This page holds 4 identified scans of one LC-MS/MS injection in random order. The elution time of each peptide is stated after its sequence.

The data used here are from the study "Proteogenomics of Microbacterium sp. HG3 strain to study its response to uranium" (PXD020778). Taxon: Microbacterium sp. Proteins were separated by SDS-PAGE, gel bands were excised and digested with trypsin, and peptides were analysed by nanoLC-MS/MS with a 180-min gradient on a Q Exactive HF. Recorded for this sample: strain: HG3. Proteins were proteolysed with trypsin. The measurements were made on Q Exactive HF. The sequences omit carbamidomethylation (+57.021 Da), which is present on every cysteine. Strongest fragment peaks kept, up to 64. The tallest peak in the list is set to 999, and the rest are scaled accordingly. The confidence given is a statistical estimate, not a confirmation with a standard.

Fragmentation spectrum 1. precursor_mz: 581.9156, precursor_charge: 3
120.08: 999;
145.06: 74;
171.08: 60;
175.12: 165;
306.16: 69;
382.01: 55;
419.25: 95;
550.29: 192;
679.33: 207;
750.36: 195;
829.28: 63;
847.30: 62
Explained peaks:
y1 +R	175.12
y2 +M	306.16
y3 +L	419.25
y4 +M	550.29
y5 +E	679.33
y6 +A	750.36
b2 +SG	145.06
b10	847.30
b10-H2O	829.28
immonium F	120.08
Peptide call: SGAGGDDATDFAEMLMR
How sure: very high, 99%
Recorded at 95.3 min

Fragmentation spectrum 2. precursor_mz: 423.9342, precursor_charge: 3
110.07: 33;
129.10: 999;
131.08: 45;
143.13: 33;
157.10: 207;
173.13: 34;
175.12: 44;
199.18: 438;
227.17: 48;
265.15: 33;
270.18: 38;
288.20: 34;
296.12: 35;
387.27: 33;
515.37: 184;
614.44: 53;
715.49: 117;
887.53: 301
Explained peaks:
y4	515.37
y5 +V	614.44
y6 +T	715.49
y8 +GD	887.53
b2 +GV	157.10
b3 +L	270.18
a2	129.10
internal-LI-CO	199.18
internal-LI	227.17
Peptide call: GVLIGDTVVLRK
How sure: very high, 99%
Recorded at 47.0 min

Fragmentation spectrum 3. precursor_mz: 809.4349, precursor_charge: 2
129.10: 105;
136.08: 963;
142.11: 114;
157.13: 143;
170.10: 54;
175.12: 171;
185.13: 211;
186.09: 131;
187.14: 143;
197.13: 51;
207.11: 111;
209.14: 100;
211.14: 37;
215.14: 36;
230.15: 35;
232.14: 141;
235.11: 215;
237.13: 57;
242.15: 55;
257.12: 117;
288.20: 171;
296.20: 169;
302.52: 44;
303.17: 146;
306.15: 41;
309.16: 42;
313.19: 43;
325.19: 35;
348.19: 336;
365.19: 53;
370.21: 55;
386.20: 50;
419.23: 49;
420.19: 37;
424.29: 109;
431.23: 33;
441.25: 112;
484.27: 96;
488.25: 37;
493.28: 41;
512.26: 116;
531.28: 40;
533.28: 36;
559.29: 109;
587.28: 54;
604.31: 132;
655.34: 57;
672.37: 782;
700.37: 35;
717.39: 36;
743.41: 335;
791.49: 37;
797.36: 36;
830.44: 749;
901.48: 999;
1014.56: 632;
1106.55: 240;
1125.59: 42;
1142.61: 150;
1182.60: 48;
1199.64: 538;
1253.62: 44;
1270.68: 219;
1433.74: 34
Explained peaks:
y1 +R	175.12
y2 +L	288.20
y6	672.37
y7 +A	743.41
y8 +S	830.44
y9 +A	901.48
y10 +L	1014.56
y11 +Q	1142.61
y12 +G	1199.64
y13 +A	1270.68
y14 +Y	1433.74
b2 +LA	185.13
b3 +Y	348.19
b4 +A	419.23
b6 +GQ	604.31
b7 +L	717.39
y6-NH3	655.34
y11-NH3	1125.59
y12-NH3	1182.60
b6-NH3	587.28
a2	157.13
internal-GQ	186.09
internal-AY-CO	207.11
internal-AY	235.11
internal-QL	242.15
internal-AGQ	257.12
internal-AYA	306.15
internal-QLA	313.19
internal-AGQL	370.21
internal-YAGQ	420.19
immonium Y	136.08
Peptide call: LAYAGQLASAPGTELR
How sure: very high, 99%
Recorded at 56.0 min

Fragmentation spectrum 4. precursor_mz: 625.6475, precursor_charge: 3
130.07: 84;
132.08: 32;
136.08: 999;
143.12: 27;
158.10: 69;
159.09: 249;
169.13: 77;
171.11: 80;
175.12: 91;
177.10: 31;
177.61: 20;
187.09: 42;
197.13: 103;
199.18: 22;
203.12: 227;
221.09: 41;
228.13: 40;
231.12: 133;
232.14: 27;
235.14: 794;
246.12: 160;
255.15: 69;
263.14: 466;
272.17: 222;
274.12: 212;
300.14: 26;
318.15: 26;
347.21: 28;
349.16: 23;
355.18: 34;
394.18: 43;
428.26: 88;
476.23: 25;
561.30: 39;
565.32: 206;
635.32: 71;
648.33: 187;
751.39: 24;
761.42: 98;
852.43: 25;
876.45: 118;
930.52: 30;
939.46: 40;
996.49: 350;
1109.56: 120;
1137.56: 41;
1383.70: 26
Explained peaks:
y1 +R	175.12
y2 +P	272.17
y4 +GV	428.26
y5 +H	565.32
y7 +AD	751.39
y8 +T	852.43
y9 +S	939.46
y10 +G	996.49
y11 +L	1109.56
y12^2 +W	648.33
b2 +YV	263.14
b3 +M	394.18
y2-NH3	255.15
y3-NH3^2	177.61
a2	235.14
internal-LG-CO	143.12
internal-VP-CO	169.13
internal-LG	171.11
internal-VP	197.13
internal-VM-CO	203.12
internal-VM	231.12
internal-SW-CO	246.12
internal-SW	274.12
internal-MVS-H2O	300.14
internal-MVS	318.15
immonium Y	136.08
immonium W	159.09
Peptide call: YVMVSWLGSTADHGVPR
How sure: very high, 99%
Recorded at 69.0 min